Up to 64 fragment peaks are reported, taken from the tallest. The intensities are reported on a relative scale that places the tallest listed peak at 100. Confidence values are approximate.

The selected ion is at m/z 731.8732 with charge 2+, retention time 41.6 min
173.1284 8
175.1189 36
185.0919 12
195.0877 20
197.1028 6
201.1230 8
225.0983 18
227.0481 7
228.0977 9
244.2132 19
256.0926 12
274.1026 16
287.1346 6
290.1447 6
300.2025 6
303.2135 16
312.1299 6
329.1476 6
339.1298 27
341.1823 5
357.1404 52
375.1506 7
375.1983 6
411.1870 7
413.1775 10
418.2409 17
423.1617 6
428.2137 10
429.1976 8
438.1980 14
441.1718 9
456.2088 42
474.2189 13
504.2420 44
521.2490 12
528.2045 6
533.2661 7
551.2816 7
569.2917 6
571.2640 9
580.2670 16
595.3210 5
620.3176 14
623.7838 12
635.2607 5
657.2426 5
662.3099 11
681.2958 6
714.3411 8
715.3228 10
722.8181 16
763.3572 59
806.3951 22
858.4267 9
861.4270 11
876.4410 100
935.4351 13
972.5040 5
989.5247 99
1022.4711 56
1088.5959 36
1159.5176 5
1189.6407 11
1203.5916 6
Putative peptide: DGTTVILTEDDRK
Confidence: very strong
Could also be: none found
Chemical formula: C60H103N17O25; Theoretical neutral mass: 1461.7311 Da; Explained intensity: 50%; Cleavages seen: 9 of 12; From protein: Calcium-transporting ATPase (EHI_030830, C4M1F1); Residues: 554-566; Organism: Entamoeba histolytica; Order not shown by the fragments: D1-T3, R12-K13
What each peak is:
ion	m/z
TV-CO internal	173.13
TV internal	201.12
b3-H2O	256.09
b3	274.10
y2	303.21
b4-H2O	357.14
b4	375.15
y3	418.24
b5-H2O	456.21
b5	474.22
y4	533.27
b6-H2O	569.29
y10++	595.32
y5	662.31
y6	763.36
y7-H2O	858.43
y7	876.44
y8-NH3	972.50
y8	989.52
y9	1088.60
y10	1189.64

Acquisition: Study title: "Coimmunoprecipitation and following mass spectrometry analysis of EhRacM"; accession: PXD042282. The sample originates from Entamoeba histolytica HM-1:IMSS. Sample details: strain: HM-1:IMSS; material: trophozoites; genotype: HA-EhRacM overexpression; treatment: DSP crosslinking; medium: BIS medium; extract: anti-HA co-immunoprecipitation eluate. The peptides come from proteins digested with trypsin. Spectra from Orbitrap Fusion Lumos.